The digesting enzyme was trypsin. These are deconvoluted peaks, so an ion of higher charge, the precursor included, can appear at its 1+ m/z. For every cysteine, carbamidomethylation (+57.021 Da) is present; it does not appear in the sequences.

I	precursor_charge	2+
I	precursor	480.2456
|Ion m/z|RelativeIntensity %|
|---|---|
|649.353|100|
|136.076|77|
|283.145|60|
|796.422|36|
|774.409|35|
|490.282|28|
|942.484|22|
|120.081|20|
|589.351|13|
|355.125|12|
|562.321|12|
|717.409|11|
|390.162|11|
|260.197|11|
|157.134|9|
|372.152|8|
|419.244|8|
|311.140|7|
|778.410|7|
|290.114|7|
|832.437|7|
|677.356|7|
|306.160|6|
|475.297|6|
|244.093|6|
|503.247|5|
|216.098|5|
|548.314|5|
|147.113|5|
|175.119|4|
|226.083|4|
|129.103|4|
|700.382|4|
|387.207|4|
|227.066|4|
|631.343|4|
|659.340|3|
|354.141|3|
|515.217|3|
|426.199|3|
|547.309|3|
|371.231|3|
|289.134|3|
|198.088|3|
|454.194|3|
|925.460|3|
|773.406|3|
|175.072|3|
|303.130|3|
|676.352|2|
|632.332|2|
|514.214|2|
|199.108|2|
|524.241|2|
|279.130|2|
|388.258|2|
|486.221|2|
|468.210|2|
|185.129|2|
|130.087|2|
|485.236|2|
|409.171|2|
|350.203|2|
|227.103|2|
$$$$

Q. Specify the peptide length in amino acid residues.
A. A total of 8 residues.

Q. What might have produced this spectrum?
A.
1. YFSSSQLK: confident, 99%

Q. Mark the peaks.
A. 120.081 -> imm. F | 129.103 -> y1-H2O | 130.087 -> y1-NH3 | 136.076 -> imm. Y | 147.113 -> y1 | 175.072 -> int(SS) | 198.088 -> int(SQ-H2O) | 216.098 -> int(SQ) | 260.197 -> y2 | 283.145 -> a2 | 303.130 -> int(SSQ) | 311.140 -> b2 | 371.231 -> y3-NH3 | 388.258 -> y3 | 390.162 -> int(SSSQ) | 409.171 -> int(FSSS) | 562.321 -> y5 | 631.343 -> y6-H2O | 632.332 -> y6-NH3 | 649.353 -> y6 | 778.410 -> y7-H2O | 796.422 -> y7